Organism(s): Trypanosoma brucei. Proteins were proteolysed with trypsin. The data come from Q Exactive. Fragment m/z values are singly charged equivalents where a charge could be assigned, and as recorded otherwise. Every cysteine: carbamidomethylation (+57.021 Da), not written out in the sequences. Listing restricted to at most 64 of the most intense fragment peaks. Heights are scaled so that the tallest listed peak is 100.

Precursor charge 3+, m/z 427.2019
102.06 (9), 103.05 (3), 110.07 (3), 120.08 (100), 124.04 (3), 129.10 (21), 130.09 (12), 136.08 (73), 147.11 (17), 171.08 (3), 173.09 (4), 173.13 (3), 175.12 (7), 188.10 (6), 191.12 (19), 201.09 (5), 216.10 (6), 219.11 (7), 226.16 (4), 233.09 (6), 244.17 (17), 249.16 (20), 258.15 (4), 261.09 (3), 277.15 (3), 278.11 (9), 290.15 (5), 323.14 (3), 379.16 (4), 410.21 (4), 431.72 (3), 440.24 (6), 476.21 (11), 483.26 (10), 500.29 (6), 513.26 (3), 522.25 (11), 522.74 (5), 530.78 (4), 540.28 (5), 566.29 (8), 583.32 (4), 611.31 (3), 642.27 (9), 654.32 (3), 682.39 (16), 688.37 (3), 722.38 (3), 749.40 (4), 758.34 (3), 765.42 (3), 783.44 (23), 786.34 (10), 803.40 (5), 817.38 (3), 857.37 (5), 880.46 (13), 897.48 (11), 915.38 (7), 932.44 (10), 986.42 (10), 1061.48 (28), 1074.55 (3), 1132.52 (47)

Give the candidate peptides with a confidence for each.
FAEEDRANAEK
ID confidence: 99%

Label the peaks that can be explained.
102.06 imm(E) | 120.08 imm(F) | 129.10 y1-H2O | 130.09 y1-NH3 | 147.11 y1 | 173.09 AE-CO internal | 191.12 a2 | 201.09 AE internal | 219.11 b2 | 258.15 y2-H2O | 688.37 y6 | 803.40 y7 | 932.44 y8 | 1061.48 y9 | 1132.52 y10

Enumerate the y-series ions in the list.
y1, y6, y7, y8, y9 and y10.

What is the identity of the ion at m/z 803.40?
It is y7 at m/z 803.40: the last 7 residues (DRANAEK), charge 1+.

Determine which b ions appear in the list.
b2.